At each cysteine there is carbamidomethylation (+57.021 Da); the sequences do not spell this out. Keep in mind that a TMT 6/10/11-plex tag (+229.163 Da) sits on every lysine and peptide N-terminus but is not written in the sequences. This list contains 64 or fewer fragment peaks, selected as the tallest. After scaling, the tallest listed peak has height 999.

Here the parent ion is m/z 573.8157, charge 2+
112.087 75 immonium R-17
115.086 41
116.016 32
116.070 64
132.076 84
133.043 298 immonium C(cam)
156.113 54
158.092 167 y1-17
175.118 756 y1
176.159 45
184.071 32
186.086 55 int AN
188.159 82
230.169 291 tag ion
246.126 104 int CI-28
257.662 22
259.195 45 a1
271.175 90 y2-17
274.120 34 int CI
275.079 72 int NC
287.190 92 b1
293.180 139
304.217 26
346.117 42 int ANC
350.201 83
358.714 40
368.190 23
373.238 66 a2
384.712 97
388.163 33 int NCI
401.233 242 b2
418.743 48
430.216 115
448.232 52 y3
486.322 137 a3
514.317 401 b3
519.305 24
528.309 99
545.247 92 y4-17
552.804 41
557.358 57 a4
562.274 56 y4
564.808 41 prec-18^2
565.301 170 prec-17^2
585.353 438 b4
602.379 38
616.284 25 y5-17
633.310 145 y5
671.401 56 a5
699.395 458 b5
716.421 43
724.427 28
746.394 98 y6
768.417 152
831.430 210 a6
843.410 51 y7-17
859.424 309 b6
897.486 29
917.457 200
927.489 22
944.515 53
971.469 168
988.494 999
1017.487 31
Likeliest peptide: GNLANCIR (almost certain)
Modified residues: only the fixed ones
Chemical formula: C44[13C]4H84N15[15N]O14S
Measured neutral mass: 1145.617 Da

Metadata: The sample was obtained from Nematostella vectensis. The study defines the extracellular matrix proteome (matrisome) of the sea anemone Nematostella vectensis and how it changes across life stages. Decellularized mesoglea from planula larvae (3 dpf), primary polyps (10 dpf) and adults was analysed in biological triplicates by TMT9plex quantitative proteomics with high pH fractionation. Conditions of this sample: material: decellularized mesoglea (extracellular matrix). Cleavage enzyme: trypsin. Mass spectrometer used: Q Exactive.